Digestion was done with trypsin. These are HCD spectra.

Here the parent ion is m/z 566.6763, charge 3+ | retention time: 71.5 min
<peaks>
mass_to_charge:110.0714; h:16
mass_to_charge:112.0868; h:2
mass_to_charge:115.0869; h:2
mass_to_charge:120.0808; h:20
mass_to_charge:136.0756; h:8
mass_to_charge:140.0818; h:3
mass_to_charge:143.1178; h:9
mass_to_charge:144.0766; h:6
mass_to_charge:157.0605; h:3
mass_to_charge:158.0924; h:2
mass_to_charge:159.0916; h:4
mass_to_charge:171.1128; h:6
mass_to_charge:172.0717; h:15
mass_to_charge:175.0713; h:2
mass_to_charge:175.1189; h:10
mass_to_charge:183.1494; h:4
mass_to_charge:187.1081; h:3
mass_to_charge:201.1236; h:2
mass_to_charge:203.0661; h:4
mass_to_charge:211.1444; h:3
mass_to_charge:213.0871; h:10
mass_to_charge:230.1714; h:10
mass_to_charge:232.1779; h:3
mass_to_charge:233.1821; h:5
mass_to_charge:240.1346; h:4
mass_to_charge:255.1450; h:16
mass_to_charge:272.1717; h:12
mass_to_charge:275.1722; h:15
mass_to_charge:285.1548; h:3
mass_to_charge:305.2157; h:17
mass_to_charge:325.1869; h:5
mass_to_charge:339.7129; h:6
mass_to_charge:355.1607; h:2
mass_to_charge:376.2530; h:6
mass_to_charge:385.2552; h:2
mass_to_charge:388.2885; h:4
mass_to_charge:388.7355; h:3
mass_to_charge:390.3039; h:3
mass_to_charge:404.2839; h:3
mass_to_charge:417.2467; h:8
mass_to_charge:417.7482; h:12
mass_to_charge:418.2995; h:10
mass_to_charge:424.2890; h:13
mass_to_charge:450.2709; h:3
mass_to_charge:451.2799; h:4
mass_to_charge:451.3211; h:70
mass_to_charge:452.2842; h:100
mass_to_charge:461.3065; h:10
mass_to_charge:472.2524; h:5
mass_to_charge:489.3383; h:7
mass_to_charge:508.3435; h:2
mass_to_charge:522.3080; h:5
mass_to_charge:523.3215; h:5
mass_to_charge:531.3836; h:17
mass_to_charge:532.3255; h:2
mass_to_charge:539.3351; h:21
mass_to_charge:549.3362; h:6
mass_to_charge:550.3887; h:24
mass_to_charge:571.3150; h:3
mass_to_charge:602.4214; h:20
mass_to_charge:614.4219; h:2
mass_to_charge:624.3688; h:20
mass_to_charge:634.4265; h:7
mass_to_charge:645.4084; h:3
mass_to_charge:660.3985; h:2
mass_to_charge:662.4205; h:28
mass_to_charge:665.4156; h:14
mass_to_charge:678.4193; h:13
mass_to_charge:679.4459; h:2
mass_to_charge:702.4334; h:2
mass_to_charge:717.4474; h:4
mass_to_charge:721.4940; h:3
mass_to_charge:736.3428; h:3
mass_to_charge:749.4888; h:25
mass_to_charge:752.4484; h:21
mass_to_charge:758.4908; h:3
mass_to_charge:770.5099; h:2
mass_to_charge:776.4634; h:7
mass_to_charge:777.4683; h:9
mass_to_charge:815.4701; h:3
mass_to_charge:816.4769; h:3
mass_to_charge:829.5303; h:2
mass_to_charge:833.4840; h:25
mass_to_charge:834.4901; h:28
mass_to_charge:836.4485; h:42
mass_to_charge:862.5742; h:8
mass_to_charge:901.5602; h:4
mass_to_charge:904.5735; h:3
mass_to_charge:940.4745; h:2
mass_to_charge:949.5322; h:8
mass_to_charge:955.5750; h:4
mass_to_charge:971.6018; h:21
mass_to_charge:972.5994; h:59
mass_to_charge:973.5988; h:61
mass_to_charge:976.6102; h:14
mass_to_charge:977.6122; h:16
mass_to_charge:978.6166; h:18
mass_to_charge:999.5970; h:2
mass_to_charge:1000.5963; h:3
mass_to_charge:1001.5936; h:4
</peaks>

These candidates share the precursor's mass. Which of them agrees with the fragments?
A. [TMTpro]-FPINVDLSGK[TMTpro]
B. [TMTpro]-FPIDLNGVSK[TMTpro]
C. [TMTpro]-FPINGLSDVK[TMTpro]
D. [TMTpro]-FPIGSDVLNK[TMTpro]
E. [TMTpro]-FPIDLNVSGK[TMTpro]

[TMTpro]-FPINGLSDVK[TMTpro], option C.

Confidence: firm, 99%
Assigned peaks:
y_1 +K[TMTpro] 451.3211
y_2 +V 550.3887
y_3 +D 665.4156
y_4 +S 752.4484
b_1 +[TMTpro]-F 452.2842
b_2 +P 549.3362
b_3 +I 662.4205
b_4 +N 776.4634
b_5 +G 833.4840
b_5-H2O 815.4701
a_1 424.2890
a_3 634.4265
internal ING 285.1548
internal PIN 325.1869
imm. F 120.0808
intact tag 305.2157